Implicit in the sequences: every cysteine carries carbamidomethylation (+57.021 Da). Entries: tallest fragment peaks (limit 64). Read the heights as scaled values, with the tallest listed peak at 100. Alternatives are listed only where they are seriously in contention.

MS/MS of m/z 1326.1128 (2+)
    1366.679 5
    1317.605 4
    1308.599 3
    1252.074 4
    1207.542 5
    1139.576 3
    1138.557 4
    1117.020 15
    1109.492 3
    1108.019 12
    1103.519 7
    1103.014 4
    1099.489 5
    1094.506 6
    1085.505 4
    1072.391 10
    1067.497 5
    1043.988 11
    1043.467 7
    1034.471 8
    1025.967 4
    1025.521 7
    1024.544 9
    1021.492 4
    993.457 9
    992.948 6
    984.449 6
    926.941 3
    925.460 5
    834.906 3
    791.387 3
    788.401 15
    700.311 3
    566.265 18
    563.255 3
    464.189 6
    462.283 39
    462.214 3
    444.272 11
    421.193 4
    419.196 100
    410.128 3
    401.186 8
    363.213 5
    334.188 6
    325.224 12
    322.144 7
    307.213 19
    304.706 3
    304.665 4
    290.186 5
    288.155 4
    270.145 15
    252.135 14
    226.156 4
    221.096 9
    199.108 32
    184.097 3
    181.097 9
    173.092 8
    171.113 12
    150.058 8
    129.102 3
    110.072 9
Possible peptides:
1. KPVHPNDHVNK(succ)SQSSNDTFPTAM [90%]
Elemental formula: C112H171N33O40S
Error: +1.1 ppm
Matched intensity: 80%
Bonds covered: 16 of 22
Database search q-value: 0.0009
Source protein: Fumarate hydratase, mitochondrial (Fh, P97807)
Measured neutral mass: 2650.211 Da
Residues the ladder does not order: K1-P2, P5-D7, S12-Q13, S15-D17
Fragment ions:
    1366.679 5 b11
    1317.605 4 precursor-NH3^2+
    1308.599 3 ?
    1252.074 4 ?
    1207.542 5 b21-NH3^2+
    1139.576 3 ?
    1138.557 4 b10
    1117.020 15 b19^2+
    1109.492 3 ?
    1108.019 12 b19-H2O^2+
    1103.519 7 ?
    1103.014 4 ?
    1099.489 5 ?
    1094.506 6 ?
    1085.505 4 ?
    1072.391 10 ?
    1067.497 5 ?
    1043.988 11 ?
    1043.467 7 b18^2+
    1034.471 8 b18-H2O^2+
    1025.967 4 ?
    1025.521 7 ?
    1024.544 9 b9
    1021.492 4 ?
    993.457 9 b17^2+ isotope
    992.948 6 b17^2+
    984.449 6 b17-NH3^2+
    926.941 3 b16-NH3^2+
    925.460 5 b8
    834.906 3 b14^2+
    791.387 3 b13^2+
    788.401 15 b7
    700.311 3 ?
    566.265 18 y5
    563.255 3 int(PNDHV)
    464.189 6 int(HPND)
    462.283 39 b4
    462.214 3 ?
    444.272 11 b4-H2O
    421.193 4 ?
    419.196 100 y4
    410.128 3 ?
    401.186 8 y4-H2O
    363.213 5 ?
    334.188 6 int(PVH)
    325.224 12 b3
    322.144 7 y3
    307.213 19 b3-H2O
    304.706 3 ?
    304.665 4 ?
    290.186 5 ?
    288.155 4 ?
    270.145 15 int(PTA)
    252.135 14 int(PTA-H2O)
    226.156 4 b2
    221.096 9 y2
    199.108 32 int(PT)
    184.097 3 ?
    181.097 9 int(PT-H2O)
    173.092 8 int(TA)
    171.113 12 int(PT-CO)
    150.058 8 y1
    129.102 3 ?
    110.072 9 imm. H

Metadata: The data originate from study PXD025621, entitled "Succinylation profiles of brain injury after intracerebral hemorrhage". Taxon: Mus musculus. Recorded for this sample: strain: C57BL/6; material: brain tissue; treatment: sham (saline injection); time: 3 days after surgery; extract: succinyllysine-enriched peptides. The proteins had been digested by trypsin. The mass spectrometer used was Q Exactive HF, with HCD as the fragmentation method.